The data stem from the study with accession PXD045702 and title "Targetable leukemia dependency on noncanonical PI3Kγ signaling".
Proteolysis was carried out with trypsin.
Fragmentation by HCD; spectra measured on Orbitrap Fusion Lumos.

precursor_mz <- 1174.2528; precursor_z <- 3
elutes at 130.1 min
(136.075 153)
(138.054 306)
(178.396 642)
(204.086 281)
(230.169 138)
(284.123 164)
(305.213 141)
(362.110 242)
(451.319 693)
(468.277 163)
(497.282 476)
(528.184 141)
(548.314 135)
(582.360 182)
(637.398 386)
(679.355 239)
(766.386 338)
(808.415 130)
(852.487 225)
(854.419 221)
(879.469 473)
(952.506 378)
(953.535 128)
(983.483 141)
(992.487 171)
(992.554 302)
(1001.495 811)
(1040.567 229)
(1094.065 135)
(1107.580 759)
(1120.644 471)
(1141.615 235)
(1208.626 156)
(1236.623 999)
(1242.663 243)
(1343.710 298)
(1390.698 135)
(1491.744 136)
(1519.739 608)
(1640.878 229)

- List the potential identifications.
    [+304.2071]-GWMSILDEPGEPPS[+79.9663]PSLTTTSTSQWK[+304.2071] - very likely

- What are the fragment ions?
  284.12 is internal EPG, 305.21 is whole tag, 362.11 is internal PPS[+79.9663], 451.32 is y1+, 548.31 is b2+, 637.40 is y2+, 679.36 is b3+, 766.39 is b4+, 852.49 is y4+, 879.47 is b5+, 952.51 is y15-H3PO4++, 953.54 is y5+, 992.49 is y15-H2O++, 992.55 is b6+, 1001.50 is y15++, 1040.57 is y6+, 1094.07 is y18-H3PO4++, 1107.58 is b7+, 1141.62 is y7+, 1208.63 is a8+, 1236.62 is b8+, 1242.66 is y8+, 1343.71 is y9+, 1390.70 is b10+, 1491.74 is a11+, 1519.74 is b11+, 1640.88 is y12+